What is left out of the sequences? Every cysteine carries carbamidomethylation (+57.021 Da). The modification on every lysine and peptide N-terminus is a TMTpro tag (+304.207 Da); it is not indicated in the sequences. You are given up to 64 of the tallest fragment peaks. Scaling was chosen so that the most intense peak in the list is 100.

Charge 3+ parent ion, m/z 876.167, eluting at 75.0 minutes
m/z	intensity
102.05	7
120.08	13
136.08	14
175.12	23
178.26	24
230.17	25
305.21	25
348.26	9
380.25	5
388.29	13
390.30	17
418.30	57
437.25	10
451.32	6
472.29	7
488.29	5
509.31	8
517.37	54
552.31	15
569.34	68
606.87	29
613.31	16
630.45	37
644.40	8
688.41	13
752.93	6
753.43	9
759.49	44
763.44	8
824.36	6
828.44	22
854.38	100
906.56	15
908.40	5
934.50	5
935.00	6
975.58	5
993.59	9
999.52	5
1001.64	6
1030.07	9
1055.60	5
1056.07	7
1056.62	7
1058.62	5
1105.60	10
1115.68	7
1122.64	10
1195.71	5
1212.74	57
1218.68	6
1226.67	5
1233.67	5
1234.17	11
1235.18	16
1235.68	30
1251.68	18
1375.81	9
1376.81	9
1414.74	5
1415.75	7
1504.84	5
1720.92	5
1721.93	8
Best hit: LVIEFSEEYPNKPPTVR (high)
Modifications: only the fixed ones | Calculated monoisotopic mass: 2625.4663 Da | Bond coverage: 14 of 16 | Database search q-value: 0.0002 | From protein: Ubiquitin-conjugating enzyme E2 B (Ube2b, P63147) | Residues: 55-71 | Protein's organism: Mus musculus | Residues the ladder does not order: P14-V16
Fragment matches:
102.05	7	Imm-E
120.08	13	Imm-F
136.08	14	Imm-Y
175.12	23	y_1
178.26	24	unassigned
230.17	25	unassigned
305.21	25	cleaved tag
348.26	9	unassigned
380.25	5	unassigned
388.29	13	unassigned
390.30	17	a_1
418.30	57	b_1
437.25	10	unassigned
451.32	6	unassigned
472.29	7	y_4
488.29	5	unassigned
509.31	8	unassigned
517.37	54	b_2
552.31	15	y_5-NH3
569.34	68	y_5
606.87	29	y_8^2
613.31	16	unassigned
630.45	37	b_3
644.40	8	int PNK
688.41	13	y_9^2
752.93	6	y_10^2
753.43	9	y_10^2 13C
759.49	44	b_4
763.44	8	unassigned
824.36	6	unassigned
828.44	22	unassigned
854.38	100	unassigned
906.56	15	b_5
908.40	5	unassigned
934.50	5	y_13^2
935.00	6	y_13^2 13C
975.58	5	b_6-H2O
993.59	9	b_6
999.52	5	unassigned
1001.64	6	y_6
1030.07	9	unassigned
1055.60	5	unassigned
1056.07	7	unassigned
1056.62	7	unassigned
1058.62	5	unassigned
1105.60	10	unassigned
1115.68	7	y_7
1122.64	10	b_7
1195.71	5	y_8-NH3
1212.74	57	y_8
1218.68	6	unassigned
1226.67	5	unassigned
1233.67	5	b_8-H2O
1234.17	11	unassigned
1235.18	16	unassigned
1235.68	30	unassigned
1251.68	18	b_8
1375.81	9	y_9
1376.81	9	y_9 13C
1414.74	5	b_9
1415.75	7	b_9 13C
1504.84	5	y_10
1720.92	5	y_12
1721.93	8	y_12 13C

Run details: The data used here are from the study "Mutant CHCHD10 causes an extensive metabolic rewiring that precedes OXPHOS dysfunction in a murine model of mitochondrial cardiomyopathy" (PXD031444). The origin of the sample is Mus musculus. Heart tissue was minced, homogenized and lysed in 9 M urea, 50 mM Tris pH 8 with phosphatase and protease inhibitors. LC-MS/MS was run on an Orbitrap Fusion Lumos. Proteins were cut into peptides with trypsin. MS2 spectra: HCD, acquired on Orbitrap Fusion Lumos.